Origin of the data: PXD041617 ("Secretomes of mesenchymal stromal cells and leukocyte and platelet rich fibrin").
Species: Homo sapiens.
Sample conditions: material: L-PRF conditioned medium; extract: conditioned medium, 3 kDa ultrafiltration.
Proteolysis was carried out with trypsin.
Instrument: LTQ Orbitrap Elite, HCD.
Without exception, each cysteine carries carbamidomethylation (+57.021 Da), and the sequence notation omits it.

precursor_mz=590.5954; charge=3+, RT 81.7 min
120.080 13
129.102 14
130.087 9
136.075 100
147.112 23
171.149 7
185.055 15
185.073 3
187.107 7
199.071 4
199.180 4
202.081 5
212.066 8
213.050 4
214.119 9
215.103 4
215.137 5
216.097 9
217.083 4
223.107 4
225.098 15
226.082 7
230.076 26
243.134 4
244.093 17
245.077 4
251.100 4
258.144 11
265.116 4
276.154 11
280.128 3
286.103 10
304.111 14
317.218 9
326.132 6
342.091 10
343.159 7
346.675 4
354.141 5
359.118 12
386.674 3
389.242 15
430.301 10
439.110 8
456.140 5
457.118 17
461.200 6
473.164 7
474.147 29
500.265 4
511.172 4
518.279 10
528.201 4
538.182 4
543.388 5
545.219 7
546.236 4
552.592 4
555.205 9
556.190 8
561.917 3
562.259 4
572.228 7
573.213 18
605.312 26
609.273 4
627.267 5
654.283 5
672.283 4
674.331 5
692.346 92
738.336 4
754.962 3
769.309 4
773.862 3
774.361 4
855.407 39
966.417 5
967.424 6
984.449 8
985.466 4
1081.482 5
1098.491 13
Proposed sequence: DNEN[Deamidated]VVNEYSSELEK
ID confidence: almost certain
Alternatives: none found
Modifications: deamidation on N4
Molecular formula: C73H112N18O33
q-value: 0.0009
Source protein: Fibrinogen beta chain (FGB, P02675)
Position in protein: 164-178
Precursor neutral mass: 1768.764 Da
Order not fixed by the main ion series: D1-N2
Peaks accounted for: y1-H2O 129.102 | y1-NH3 130.087 | imm. Y 136.075 | y1 147.112 | N[Deamidated]V-CO internal 187.107 | SE-H2O internal 199.071 | a2 202.081 | b2-H2O 212.066 | b2-NH3 213.050 | VN internal 214.119 | N[Deamidated]V internal 215.103 | EL-CO internal 215.137 | NE-CO internal 216.097 | SE internal 217.083 | YS-CO internal 223.107 | NE-H2O internal 226.082 | b2 230.076 | EL internal 243.134 | NE internal 244.093 | EN[Deamidated] internal 245.077 | YS internal 251.100 | y2-H2O 258.144 | y2 276.154 | SSE-H2O internal 286.103 | SSE internal 304.111 | b3-NH3 342.091 | VNE internal 343.159 | y6++ 346.675 | b3 359.118 | y3 389.242 | b4-NH3 457.118 | b4 474.147 | y4-H2O 500.265 | y4 518.279 | a5 545.219 | b5-H2O 555.205 | b5-NH3 556.190 | b5 573.213 | y5 605.312 | b6 672.283 | y6-H2O 674.331 | y6 692.346 | y7 855.407 | y8-NH3 967.424 | y8 984.449 | y9 1098.491